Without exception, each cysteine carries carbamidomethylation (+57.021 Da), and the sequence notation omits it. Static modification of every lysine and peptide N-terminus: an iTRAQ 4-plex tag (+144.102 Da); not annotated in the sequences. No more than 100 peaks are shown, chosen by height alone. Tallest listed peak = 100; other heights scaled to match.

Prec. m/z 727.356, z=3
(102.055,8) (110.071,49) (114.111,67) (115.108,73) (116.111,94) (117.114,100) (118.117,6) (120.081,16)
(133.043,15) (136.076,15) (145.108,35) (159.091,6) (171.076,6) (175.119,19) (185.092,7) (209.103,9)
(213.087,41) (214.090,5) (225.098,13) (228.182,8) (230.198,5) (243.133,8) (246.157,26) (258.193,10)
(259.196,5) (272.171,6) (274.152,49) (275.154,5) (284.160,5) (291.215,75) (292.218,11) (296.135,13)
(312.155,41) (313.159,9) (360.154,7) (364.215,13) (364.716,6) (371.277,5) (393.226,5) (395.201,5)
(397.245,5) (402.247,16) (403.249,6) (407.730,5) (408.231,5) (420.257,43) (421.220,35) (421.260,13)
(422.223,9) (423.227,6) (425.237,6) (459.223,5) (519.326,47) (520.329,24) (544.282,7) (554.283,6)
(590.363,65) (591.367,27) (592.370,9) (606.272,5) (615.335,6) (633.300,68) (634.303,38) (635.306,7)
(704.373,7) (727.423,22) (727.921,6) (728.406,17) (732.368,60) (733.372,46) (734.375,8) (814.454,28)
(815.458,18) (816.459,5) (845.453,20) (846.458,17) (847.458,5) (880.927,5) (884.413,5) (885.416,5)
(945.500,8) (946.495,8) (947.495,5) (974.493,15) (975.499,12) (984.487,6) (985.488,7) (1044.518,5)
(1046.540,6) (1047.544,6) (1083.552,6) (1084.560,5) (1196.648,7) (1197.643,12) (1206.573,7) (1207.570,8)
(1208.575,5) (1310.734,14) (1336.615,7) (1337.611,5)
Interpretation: EFPDVLECTMSHAVEK [near certain]
Modified residues: only the fixed ones
Calculated mass: 2179.0533 Da
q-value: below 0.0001
Source protein: Glutamate--cysteine ligase regulatory subunit (Gclm, O09172)
Residues: 65-80
Protein's organism: Mus musculus
Order not fixed by the main ion series: P3-D4
Peak identities:
imm(E): 102.055
imm(H): 110.071
reporter: 114.111
reporter: 115.108
reporter: 116.111
reporter: 117.114
reporter M+1: 118.117
imm(F): 120.081
imm(C(cam)): 133.043
cleaved tag: 145.108
internal PD-CO: 185.092
internal HA: 209.103
internal PD: 213.087
internal PD M+1: 214.090
internal SH: 225.098
internal LE: 243.133
a1: 246.157
b1: 274.152
b1 M+1: 275.154
y1: 291.215
y1 M+1: 292.218
internal SHA: 296.135
internal PDV: 312.155
internal PDV M+1: 313.159
internal FPD: 360.154
y5²⁺: 364.215
y5²⁺ M+1: 364.716
a2: 393.226
internal SHAV: 395.201
y2-H2O: 402.247
y2-H2O M+1: 403.249
y6²⁺: 407.730
y6²⁺ M+1: 408.231
y2: 420.257
b2: 421.220
y2 M+1: 421.260
b2 M+1: 422.223
internal PDVL: 425.237
internal FPDV: 459.223
y3: 519.326
y3 M+1: 520.329
internal PDVLE: 554.283
y4: 590.363
y4 M+1: 591.367
y4 M+2: 592.370
b4: 633.300
b4 M+1: 634.303
b4 M+2: 635.306
a5: 704.373
b5: 732.368
b5 M+1: 733.372
b5 M+2: 734.375
y6: 814.454
y6 M+1: 815.458
y6 M+2: 816.459
b6: 845.453
b6 M+1: 846.458
b6 M+2: 847.458
y7: 945.500
a7: 946.495
a7 M+1: 947.495
b7: 974.493
b7 M+1: 975.499
y8: 1046.540
y8 M+1: 1047.544
y9: 1206.573
y9 M+1: 1207.570
y9 M+2: 1208.575

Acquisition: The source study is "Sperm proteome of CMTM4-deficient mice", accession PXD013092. Biological source: Mus musculus. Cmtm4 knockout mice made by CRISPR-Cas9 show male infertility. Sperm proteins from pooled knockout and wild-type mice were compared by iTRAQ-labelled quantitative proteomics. Conditions of this sample: material: sperm; itraq mix: Cmtm4 knockout and wild type. The proteins had been digested by trypsin. MS used: Q Exactive.